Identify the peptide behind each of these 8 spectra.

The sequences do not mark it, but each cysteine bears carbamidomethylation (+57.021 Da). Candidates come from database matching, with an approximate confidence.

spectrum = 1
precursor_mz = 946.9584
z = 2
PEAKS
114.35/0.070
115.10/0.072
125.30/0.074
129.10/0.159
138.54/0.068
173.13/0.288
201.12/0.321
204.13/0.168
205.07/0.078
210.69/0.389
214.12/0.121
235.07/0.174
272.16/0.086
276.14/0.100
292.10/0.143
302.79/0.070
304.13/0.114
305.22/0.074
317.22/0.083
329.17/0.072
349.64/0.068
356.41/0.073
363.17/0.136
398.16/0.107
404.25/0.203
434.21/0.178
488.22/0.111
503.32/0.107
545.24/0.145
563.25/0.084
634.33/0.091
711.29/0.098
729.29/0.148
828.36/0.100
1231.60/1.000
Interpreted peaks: 204.13 -> y2+ +GK, 317.22 -> y3+ +L, 404.25 -> y4+ +S, 503.32 -> y5+ +V, 1231.60 -> y12+, 201.12 -> b2+ +SL, 272.16 -> b3+ +A, 563.25 -> b6+ +SM(+15.99)G, 129.10 -> y1-H2O+, 488.22 -> b5-H2O+, 545.24 -> b6-H2O+, 173.13 -> a2+, 205.07 -> int M(+15.99)G, 235.07 -> int SM(+15.99), 292.10 -> int SM(+15.99)G, 304.13 -> int M(+15.99)GV
Peptide candidates:
#1 SLASM(+15.99)GVPDGQMEAVSLGK: 90%

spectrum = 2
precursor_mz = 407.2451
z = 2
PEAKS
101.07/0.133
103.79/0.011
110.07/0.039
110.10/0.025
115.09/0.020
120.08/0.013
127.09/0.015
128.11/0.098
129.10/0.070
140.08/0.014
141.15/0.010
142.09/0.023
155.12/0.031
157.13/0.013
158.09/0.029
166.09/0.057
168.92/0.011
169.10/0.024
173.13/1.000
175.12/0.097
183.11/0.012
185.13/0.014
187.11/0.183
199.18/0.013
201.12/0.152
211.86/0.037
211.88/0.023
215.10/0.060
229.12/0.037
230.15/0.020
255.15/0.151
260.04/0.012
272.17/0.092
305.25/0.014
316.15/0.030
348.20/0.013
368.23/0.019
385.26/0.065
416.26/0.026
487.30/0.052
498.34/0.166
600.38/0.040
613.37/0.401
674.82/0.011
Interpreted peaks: 175.12 -> y1+ +R, 272.17 -> y2+ +P, 385.26 -> y3+ +L, 498.34 -> y4+ +I, 613.37 -> y5+ +D, 201.12 -> b2+ +TV, 316.15 -> b3+ +D, 158.09 -> y1-NH3+, 255.15 -> y2-NH3+, 368.23 -> y3-NH3+, 348.20 -> y6-NH3++, 183.11 -> b2-H2O+, 173.13 -> a2+, 187.11 -> int VD-CO, 215.10 -> int VD, 229.12 -> int DI
Peptide candidates:
#1 TVDILPR: 99%

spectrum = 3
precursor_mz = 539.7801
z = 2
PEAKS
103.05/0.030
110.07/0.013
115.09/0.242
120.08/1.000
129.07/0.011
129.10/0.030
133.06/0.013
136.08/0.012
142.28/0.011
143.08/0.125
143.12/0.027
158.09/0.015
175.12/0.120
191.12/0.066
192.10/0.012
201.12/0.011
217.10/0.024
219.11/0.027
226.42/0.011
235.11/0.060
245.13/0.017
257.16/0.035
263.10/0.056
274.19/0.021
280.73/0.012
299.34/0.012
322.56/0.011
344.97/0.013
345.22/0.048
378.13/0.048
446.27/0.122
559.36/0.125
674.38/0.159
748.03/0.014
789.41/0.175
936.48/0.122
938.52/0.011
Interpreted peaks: 175.12 -> y1+ +R, 274.19 -> y2+ +V, 345.22 -> y3+ +A, 446.27 -> y4+ +T, 559.36 -> y5+ +L, 674.38 -> y6+ +D, 789.41 -> y7+ +D, 936.48 -> y8+ +F, 143.08 -> b2+ +AA, 158.09 -> y1-NH3+, 257.16 -> y2-NH3+, 115.09 -> a2+, 191.12 -> int AF-CO, 219.11 -> int AF, 235.11 -> int FD-CO, 263.10 -> int FD, 378.13 -> int FDD, 120.08 -> imm(F)
Peptide candidates:
#1 AAFDDLTAVR: 99%

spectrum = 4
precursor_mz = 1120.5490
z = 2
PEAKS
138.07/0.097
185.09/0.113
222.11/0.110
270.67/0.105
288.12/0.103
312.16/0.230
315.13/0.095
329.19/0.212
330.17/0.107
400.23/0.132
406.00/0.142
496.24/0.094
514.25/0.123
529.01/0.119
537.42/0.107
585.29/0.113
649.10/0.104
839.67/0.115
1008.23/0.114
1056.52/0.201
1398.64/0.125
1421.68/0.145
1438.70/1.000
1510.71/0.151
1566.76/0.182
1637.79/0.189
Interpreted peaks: 329.19 -> y3+ +GPR, 400.23 -> y4+ +A, 1056.52 -> y10+, 1438.70 -> y14+, 1566.76 -> y16+ +GA, 1637.79 -> y17+ +A, 330.17 -> b3+ +DTL, 1421.68 -> y14-NH3+, 312.16 -> b3-H2O+, 514.25 -> b5-H2O+, 585.29 -> b6-H2O+
Peptide candidates:
#1 DTLTTAAGAPVADNQNAQTAGPR: 90%

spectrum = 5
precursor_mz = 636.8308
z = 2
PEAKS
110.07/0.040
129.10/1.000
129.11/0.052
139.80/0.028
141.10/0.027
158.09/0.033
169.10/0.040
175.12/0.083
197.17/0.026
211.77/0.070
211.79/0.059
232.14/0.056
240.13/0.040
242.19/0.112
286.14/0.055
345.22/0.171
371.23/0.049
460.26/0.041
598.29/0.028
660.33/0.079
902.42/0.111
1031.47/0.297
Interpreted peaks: 175.12 -> y1+ +R, 232.14 -> y2+ +G, 345.22 -> y3+ +L, 460.26 -> y4+ +D, 660.33 -> y6+ +AE, 902.42 -> y8+ +NQ, 1031.47 -> y9+ +E, 242.19 -> b2+ +LK, 371.23 -> b3+ +E, 158.09 -> y1-NH3+, 286.14 -> int DLG, 129.11 -> imm(R)
Peptide candidates:
#1 LKENQAEDLGR: 99%

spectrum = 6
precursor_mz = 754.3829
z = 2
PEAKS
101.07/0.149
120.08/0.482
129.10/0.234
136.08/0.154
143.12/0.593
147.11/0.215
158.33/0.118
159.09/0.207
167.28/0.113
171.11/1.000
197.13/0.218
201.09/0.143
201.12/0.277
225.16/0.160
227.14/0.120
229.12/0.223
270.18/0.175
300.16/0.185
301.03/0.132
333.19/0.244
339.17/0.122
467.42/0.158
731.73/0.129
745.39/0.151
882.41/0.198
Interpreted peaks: 147.11 -> y1+ +K, 333.19 -> y2+ +W, 882.41 -> y6+, 171.11 -> b2+ +VA, 270.18 -> b3+ +V, 129.10 -> y1-H2O+, 143.12 -> a2+, 745.39 -> precursor-H2O++, 201.09 -> int EA, 201.12 -> int VT, 229.12 -> int VE, 300.16 -> int AVE, 120.08 -> imm(F), 159.09 -> imm(W)
Peptide candidates:
#1 VAVEAGVTDFWWK: 90%

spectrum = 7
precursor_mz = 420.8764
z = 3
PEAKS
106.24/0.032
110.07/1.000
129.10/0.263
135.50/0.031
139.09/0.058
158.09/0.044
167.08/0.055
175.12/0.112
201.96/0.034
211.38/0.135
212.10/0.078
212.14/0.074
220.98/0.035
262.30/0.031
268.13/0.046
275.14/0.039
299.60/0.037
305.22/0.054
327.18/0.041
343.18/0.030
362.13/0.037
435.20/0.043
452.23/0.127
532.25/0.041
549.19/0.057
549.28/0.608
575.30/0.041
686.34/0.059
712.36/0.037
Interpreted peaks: 175.12 -> y1+ +R, 452.23 -> y3+ +NY, 549.28 -> y4+ +P, 275.14 -> y4++, 686.34 -> y5+ +H, 158.09 -> y1-NH3+, 435.20 -> y3-NH3+, 532.25 -> y4-NH3+, 212.14 -> b2-CH4SO+, 212.10 -> int PN, 110.07 -> imm(H)
Peptide candidates:
#1 M(+15.99)KEGIHPNYR: 90%

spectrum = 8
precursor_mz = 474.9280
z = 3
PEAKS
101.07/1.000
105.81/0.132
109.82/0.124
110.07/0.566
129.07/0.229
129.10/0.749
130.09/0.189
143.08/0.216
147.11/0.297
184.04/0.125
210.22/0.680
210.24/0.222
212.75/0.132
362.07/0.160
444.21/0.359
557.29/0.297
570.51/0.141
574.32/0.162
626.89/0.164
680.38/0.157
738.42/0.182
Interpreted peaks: 147.11 -> y1+ +K, 738.42 -> y7+, 444.21 -> b4+, 557.29 -> b5+ +L, 129.10 -> y1-H2O+, 130.09 -> y1-NH3+, 101.07 -> imm(Q), 110.07 -> imm(H)
Peptide candidates:
#1 KADELQAAQAHLK: 90%

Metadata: Sample species: Cupriavidus necator H16. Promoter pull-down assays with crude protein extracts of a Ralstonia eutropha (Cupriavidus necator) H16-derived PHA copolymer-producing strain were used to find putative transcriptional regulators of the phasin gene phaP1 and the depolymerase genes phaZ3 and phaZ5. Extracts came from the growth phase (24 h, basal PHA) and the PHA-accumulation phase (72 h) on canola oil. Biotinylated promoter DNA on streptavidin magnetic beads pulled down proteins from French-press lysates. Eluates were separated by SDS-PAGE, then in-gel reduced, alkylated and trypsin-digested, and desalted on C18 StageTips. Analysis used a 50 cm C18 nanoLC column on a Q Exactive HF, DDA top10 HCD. The peptides result from digestion with trypsin. Mass spectrometer: Q Exactive HF. Peaks come from MaxQuant's processed lists, in which most multiply charged fragments are given as 1+.